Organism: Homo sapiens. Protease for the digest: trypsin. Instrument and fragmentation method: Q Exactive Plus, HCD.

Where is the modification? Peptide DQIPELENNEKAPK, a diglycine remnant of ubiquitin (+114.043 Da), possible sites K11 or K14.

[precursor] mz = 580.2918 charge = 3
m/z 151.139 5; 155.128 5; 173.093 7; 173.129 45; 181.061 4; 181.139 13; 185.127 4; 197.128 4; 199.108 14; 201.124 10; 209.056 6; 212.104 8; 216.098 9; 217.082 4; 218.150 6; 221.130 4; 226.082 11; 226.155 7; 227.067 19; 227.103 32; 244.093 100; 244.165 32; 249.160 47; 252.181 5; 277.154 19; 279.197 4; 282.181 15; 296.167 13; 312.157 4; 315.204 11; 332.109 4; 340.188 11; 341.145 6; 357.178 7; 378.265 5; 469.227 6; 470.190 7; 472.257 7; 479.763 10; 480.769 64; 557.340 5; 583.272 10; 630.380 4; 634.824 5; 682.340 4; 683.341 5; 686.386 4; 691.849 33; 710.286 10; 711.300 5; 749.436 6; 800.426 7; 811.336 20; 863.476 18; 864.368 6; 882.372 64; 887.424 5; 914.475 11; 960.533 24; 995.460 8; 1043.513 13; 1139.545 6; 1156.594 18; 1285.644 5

Result: site K11, DQIPELENNEK[+114.0429]APK. Placement on K11 fits y2 at 244.165 and y3 at 315.204; placement on K14 does not.

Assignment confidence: secure, 99%
Matched peaks: 244.165 = y2, 315.204 = y3, 557.340 = y4, 686.386 = y5, 800.426 = y6, 914.475 = y7, 1043.513 = y8, 1156.594 = y9, 1285.644 = y10, 691.849 = y11++, 244.093 = b2, 357.178 = b3, 583.272 = b5, 226.155 = y2-H2O, 683.341 = y11-NH3++, 226.082 = b2-H2O, 227.067 = b2-NH3, 216.098 = a2, 340.188 = int IPE, 469.227 = int PELE